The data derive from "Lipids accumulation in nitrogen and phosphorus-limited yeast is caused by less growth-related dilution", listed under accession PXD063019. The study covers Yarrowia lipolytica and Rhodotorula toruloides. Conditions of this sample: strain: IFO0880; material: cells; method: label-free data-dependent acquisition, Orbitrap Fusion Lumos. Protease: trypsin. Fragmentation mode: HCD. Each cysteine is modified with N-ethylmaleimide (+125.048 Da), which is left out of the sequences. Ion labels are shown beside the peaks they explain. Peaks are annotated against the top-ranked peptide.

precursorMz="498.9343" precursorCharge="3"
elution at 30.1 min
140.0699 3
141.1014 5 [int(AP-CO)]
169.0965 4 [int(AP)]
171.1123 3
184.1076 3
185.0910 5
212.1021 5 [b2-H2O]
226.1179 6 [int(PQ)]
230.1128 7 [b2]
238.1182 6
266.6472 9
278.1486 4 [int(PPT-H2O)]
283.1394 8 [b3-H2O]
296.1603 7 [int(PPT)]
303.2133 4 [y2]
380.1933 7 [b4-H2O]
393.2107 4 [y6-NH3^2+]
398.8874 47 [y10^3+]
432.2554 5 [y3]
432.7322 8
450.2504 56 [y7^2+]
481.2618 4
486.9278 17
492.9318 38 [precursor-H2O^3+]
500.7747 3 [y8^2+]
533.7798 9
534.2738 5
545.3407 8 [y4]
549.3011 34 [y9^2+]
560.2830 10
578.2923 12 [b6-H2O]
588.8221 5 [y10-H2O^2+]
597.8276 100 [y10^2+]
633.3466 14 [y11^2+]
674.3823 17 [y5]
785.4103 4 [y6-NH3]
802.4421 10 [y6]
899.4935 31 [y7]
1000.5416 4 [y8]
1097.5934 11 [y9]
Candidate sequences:
#1 QTAPPTPQEIERK - 0.99
Molecular formula: C64H107N19O22